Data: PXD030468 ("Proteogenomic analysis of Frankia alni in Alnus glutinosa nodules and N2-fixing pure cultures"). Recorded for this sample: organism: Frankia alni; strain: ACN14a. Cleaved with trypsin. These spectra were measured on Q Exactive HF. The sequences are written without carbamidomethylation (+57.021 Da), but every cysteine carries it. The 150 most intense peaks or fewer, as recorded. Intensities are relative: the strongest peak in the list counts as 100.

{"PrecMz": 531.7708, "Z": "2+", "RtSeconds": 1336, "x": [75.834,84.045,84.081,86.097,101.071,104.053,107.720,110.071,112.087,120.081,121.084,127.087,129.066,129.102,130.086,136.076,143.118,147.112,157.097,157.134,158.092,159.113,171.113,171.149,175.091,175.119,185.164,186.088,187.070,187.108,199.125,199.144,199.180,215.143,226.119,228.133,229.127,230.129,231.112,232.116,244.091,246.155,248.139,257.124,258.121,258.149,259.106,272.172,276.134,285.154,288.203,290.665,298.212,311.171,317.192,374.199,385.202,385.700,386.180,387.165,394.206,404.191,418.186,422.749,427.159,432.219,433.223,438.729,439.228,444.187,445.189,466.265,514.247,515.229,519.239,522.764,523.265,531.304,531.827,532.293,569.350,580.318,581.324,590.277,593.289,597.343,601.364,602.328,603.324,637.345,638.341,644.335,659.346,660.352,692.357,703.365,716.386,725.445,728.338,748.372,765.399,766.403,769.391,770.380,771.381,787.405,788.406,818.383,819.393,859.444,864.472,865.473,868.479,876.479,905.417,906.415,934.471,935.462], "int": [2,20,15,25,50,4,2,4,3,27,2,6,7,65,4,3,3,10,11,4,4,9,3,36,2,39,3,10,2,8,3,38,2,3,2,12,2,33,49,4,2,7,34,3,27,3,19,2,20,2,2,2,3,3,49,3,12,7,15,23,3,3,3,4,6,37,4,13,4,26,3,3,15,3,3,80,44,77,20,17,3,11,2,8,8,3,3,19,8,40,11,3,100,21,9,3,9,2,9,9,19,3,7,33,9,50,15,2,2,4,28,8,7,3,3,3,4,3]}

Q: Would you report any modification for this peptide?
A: None to report.

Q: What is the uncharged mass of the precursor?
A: Evaluating 2 × (m/z − 1.00728) gives 1061.527 Da.

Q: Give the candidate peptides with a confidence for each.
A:
* QFQGAVDAAR (99%)

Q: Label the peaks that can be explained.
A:
y7+ 659.35
prec-H2O++ 522.76
y8+ 787.41
a1+ 101.07
y3+ 317.19
prec-H2O++ 13C 523.27
y1+ 175.12
y4+ 432.22
a2+ 248.14
y8-NH3+ 770.38
immonium F 120.08
b2-H2O+ 258.12
b4-NH3+ 444.19
b3-NH3+ 387.17
y7+ 13C 660.35
immonium Q-NH3 84.05
b2+ 276.13
y6+ 602.33
b2-NH3+ 259.11
y8+ 13C 788.41
b3-H2O+ 386.18
y8-H2O++ 385.20
GAV internal 228.13
QG internal 186.09
y8-NH3+ 13C 771.38
b7-H2O+ 728.34
y8-H2O+ 769.39
GA internal 129.07
y8-H2O++ 13C 385.70
y2+ 246.16
y1-NH3+ 158.09
y9+ 934.47
y4+ 13C 433.22
immonium R-NH3 112.09
b3+ 404.19
y8++ 394.21
b5-NH3+ 515.23
AV internal 171.11
QGA internal 257.12
b4-NH3+ 13C 445.19
AV-CO internal 143.12
immonium F 13C 121.08
y2-NH3+ 229.13
DA internal 187.07

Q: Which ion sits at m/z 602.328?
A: That peak, m/z 602.328, is y6+: the last 6 residues (AVDAAR), charge 1+.

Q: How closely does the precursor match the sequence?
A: m/z calculated: 531.7700. Resulting error: +1.5 ppm.

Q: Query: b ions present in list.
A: b2 and b3.

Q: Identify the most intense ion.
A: m/z 659.346 is assigned as y7+, that is, the last 7 residues (GAVDAAR), charge 1+.